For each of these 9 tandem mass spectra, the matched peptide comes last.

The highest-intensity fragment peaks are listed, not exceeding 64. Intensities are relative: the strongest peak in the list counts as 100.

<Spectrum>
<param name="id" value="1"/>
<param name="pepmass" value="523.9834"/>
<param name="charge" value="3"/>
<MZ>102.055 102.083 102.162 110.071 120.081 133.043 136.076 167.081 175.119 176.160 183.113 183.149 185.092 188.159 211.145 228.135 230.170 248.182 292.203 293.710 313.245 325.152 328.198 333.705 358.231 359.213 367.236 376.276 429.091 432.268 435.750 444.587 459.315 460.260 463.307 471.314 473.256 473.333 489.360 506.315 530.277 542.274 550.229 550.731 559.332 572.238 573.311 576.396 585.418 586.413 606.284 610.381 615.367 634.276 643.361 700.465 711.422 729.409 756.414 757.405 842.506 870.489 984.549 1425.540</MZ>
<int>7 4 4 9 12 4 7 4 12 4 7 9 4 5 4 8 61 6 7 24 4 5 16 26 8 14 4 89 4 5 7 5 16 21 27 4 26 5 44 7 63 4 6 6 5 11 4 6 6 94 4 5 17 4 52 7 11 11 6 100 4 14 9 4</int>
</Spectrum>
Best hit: [TMT6plex]-QDGLNLNPLK[TMT6plex] (prob. 99%)
Fragment assignments:
183.149  PL-28 internal
211.145  PL internal
228.135  LN internal
230.170  intact tag
293.710  y3^2
358.231  b1
376.276  y1
473.256  b2
489.360  y2
530.277  b3
586.413  y3
615.367  a4
643.361  b4
729.409  a5
757.405  b5
870.489  b6

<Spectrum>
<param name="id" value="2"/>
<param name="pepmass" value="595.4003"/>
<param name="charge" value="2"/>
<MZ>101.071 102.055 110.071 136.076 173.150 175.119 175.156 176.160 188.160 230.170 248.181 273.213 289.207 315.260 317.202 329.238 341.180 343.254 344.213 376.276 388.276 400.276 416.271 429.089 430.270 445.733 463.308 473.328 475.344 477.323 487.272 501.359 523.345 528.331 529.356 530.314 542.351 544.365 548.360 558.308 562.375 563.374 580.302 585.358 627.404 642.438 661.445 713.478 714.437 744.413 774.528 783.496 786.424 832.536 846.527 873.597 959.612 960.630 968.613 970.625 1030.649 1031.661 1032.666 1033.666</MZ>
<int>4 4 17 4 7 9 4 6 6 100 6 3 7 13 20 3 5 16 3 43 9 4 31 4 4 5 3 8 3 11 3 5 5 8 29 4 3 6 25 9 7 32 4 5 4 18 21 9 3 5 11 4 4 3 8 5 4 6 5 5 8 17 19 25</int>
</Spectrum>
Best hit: [TMT6plex]-SVIIATK[TMT6plex] (prob. 99%)
Fragment assignments:
230.170  intact tag
289.207  a1
317.202  b1
376.276  y1
388.276  a2
416.271  b2
477.323  y2
501.359  a3
529.356  b3
548.360  y3
642.438  b4
661.445  y4
713.478  b5
774.528  y5
873.597  y6

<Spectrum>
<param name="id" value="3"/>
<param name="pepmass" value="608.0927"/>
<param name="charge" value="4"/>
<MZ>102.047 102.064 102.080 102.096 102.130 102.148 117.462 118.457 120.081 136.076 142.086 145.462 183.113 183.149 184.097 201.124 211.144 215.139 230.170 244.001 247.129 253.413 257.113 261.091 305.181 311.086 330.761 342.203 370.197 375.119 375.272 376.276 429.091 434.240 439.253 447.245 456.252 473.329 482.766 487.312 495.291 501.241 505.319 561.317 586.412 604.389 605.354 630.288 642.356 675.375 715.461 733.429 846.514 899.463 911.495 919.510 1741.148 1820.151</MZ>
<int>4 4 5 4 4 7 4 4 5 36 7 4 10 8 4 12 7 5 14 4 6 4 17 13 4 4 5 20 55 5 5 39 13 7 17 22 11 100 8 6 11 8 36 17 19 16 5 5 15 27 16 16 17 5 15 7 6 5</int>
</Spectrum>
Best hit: [TMT6plex]-QHFPATPLLDYALEVEK[TMT6plex] (prob. 99%)
Fragment assignments:
120.081  imm(F)
136.076  imm(Y)
230.170  intact tag
342.203  LLD internal
376.276  y1
439.253  PLLD internal
447.245  b6-18^2
456.252  b6^2
487.312  y2-18
495.291  b2
505.319  y2
561.317  b8^2
604.389  y3
642.356  b3
675.375  b10^2
733.429  y4
846.514  y5
911.495  b6

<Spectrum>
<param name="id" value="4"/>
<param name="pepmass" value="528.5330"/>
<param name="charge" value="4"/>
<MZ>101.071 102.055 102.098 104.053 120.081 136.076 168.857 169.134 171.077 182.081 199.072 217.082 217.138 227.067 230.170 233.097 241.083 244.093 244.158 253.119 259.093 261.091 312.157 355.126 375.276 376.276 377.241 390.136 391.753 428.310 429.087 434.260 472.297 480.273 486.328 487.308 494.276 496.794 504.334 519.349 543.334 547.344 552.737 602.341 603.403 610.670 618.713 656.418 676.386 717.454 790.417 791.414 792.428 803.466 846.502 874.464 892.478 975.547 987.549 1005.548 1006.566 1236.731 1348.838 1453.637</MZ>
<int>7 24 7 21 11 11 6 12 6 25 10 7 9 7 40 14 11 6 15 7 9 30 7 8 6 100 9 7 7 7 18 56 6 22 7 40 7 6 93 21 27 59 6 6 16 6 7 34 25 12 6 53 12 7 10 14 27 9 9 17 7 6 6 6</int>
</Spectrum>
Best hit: [TMT6plex]-FGIEDTLMEENVQK[TMT6plex] (prob. 99%)
Fragment assignments:
101.071  imm(Q)
102.055  imm(E)
104.053  imm(M)
120.081  imm(F)
199.072  DT-18 internal
217.082  DT internal
230.170  intact tag
233.097  ME-28 internal
241.083  EE-18 internal
244.093  EN internal
244.158  y2-17^2
259.093  EE internal
261.091  ME internal
376.276  y1
377.241  b1
390.136  MEE internal
434.260  b2
486.328  y2-18
487.308  y2-17
504.334  y2
519.349  a3
547.344  b3
603.403  y3
676.386  b4
717.454  y4
791.414  b5
1005.548  b7

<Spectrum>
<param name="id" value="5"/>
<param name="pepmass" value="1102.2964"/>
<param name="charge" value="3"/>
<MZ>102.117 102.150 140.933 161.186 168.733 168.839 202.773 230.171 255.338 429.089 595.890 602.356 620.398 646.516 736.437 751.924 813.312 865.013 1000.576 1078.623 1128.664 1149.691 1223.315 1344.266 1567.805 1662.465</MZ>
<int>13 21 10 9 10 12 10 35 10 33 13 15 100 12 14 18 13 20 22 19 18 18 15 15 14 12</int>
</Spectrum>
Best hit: [TMT6plex]-C[Carbamidomethyl]IVVEEGK[TMT6plex]EILVGDVGVTITDPFK[TMT6plex] (prob. 90%)
Fragment assignments:
602.356  b3
620.398  y3
751.924  b9^2
865.013  b11^2
1000.576  b14^2
1078.623  b16^2
1149.691  y8

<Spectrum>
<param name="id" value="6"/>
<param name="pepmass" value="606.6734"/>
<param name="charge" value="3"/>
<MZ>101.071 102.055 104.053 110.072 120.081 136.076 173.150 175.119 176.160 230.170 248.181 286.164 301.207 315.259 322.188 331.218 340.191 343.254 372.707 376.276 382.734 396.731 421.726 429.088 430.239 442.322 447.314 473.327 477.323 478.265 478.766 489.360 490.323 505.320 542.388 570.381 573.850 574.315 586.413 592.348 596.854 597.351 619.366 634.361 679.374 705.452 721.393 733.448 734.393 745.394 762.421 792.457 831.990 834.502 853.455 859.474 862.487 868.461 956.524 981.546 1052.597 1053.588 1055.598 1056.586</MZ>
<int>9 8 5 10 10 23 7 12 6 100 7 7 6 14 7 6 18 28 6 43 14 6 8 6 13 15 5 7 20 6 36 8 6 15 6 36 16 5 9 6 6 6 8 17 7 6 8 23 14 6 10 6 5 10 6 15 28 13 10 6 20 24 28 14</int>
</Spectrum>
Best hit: [TMT6plex]-LVQYEPPQEEK[TMT6plex] (prob. 99%)
Fragment assignments:
101.071  imm(Q)
102.055  imm(E)
136.076  imm(Y)
230.170  intact tag
315.259  a1
343.254  b1
372.707  y4-18^2
376.276  y1
421.726  y5-17^2
430.239  y5^2
442.322  b2
478.766  y6^2
505.320  y2
542.388  a3
570.381  b3
634.361  y3
705.452  a4
733.448  b4
745.394  y4-17
762.421  y4
859.474  y5
862.487  b5
956.524  y6
1056.586  b7

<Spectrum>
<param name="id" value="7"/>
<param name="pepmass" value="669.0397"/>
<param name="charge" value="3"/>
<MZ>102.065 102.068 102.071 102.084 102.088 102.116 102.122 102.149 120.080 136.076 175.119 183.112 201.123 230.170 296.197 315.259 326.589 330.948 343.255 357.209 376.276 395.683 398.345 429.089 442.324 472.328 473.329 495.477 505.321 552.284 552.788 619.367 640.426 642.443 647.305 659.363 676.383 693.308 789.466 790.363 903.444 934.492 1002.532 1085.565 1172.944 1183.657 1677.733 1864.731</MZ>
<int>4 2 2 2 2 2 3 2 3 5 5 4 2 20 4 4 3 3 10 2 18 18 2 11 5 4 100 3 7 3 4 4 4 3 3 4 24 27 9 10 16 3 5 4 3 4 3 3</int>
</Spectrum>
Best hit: [TMT6plex]-C[Carbamidomethyl]TSDPIVTLLGNEK[TMT6plex] (prob. 99%)
Fragment assignments:
230.170  intact tag
376.276  y1
505.321  y2
619.367  y3
659.363  y4-17
676.383  y4
693.308  b4
789.466  y5
790.363  b5
903.444  b6

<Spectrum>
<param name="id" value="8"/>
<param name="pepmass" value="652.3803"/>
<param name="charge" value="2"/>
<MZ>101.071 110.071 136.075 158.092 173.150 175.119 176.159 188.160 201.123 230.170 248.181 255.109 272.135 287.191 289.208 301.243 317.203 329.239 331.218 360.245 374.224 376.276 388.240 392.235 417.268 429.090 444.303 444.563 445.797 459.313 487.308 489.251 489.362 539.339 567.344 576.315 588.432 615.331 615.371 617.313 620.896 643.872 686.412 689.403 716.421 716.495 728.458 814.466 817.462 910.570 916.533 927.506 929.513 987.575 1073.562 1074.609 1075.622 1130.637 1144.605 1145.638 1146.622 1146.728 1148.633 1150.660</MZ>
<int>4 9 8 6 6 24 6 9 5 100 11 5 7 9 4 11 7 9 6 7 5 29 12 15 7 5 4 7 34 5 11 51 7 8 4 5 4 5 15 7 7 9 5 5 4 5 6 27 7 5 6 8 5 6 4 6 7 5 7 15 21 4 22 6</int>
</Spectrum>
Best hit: [TMT6plex]-SAVQLSLSNR (prob. 99%)
Fragment assignments:
101.071  imm(Q)
158.092  y1-17
175.119  y1
230.170  intact tag
272.135  y2-17
289.208  a1
317.203  b1
360.245  a2
388.240  b2
459.313  a3
487.308  b3
576.315  y5
615.371  b4
643.872  p-17^2
689.403  y6
728.458  b5
817.462  y7
910.570  b7-18
916.533  y8
987.575  y9

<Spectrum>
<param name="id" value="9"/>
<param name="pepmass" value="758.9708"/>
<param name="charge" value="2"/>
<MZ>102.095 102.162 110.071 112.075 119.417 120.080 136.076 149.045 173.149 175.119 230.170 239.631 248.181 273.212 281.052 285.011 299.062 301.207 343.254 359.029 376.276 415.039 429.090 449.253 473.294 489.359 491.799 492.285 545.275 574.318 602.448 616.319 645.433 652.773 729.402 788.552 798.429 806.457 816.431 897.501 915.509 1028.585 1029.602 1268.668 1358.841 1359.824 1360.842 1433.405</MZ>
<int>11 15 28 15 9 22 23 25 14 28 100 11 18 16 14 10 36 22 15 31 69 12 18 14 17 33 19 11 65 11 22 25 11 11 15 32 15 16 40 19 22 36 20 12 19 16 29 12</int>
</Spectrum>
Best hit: [TMT6plex]-AEDAISVLLK[TMT6plex] (prob. 99%)
Fragment assignments:
230.170  intact tag
273.212  a1
301.207  b1
376.276  y1
489.359  y2
545.275  b3
602.448  y3
616.319  b4
729.402  b5
788.552  y5
798.429  b6-18
816.431  b6
897.501  b7-18
915.509  b7
1028.585  b8

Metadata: The sample was obtained from Rattus norvegicus. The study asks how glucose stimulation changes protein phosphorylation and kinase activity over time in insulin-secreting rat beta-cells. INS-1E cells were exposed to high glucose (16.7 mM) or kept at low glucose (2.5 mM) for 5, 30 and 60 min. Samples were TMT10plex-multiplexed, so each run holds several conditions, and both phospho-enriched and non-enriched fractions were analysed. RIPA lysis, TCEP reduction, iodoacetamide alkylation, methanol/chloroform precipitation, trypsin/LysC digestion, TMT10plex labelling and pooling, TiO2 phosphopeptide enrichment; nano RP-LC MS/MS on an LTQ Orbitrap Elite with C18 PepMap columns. The enzyme used for digestion was trypsin. Note that the instrument was LTQ Orbitrap Elite.